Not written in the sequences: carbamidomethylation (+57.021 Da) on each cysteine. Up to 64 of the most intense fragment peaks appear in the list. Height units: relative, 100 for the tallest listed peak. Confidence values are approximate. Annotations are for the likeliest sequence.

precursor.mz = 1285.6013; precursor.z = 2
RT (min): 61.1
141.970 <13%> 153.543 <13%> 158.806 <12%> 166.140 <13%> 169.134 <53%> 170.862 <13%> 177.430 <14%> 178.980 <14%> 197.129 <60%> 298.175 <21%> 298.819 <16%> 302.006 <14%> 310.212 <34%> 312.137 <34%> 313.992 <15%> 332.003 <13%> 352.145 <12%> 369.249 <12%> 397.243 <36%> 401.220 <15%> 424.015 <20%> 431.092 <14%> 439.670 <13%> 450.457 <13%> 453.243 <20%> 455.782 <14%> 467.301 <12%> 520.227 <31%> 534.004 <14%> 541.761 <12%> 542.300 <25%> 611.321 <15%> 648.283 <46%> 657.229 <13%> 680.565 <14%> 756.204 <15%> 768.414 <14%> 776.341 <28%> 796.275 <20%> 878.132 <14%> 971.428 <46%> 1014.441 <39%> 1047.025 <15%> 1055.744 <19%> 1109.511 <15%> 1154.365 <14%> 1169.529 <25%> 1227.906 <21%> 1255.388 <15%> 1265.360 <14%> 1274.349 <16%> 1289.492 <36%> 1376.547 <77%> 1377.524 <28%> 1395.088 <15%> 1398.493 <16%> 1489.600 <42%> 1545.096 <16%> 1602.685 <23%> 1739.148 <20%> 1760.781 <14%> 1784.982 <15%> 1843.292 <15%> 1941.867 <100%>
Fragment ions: 520.23 y4, 648.28 y5 +Q, 776.34 y6 +Q, 1014.44 y8 +TH, 1289.49 y10 +CD, 1376.55 y11 +S, 1489.60 y12 +L, 1602.69 y13 +L, 1941.87 y16 +PQN, 971.43 y16^2, 1169.53 y20^2, 542.30 b5, 312.14 b3-H2O, 611.32 b6-H2O, 1109.51 b20-H2O^2, 298.18 internal-TPV, 310.21 internal-PVL, 397.24 internal-PVLS, 453.24 internal-PQNL
Peptide call: MTPVLSPQNLLSCDTHQQQGCR
Confidence in the match: 0.90
Mods: only the fixed ones; Calculated monoisotopic mass: 2569.1836 Da; Mass error: +1.7 ppm; Share of listed intensity explained: 48%; Protein match: Tubulointerstitial nephritis antigen-like (TINAGL1, Q9GZM7); Residues: 250-271; Organism: Homo sapiens; Neutral mass: 2569.188 Da

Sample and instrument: Sample origin: Homo sapiens. Recorded for this sample: clinical group: histologically normal; time: adult; material: urinary bladder; extract: basic reversed-phase peptide fractionation; method: basic reversed-phase fractionation, LTQ Orbitrap Elite; fraction: 23. The experiment used HCD for fragmentation.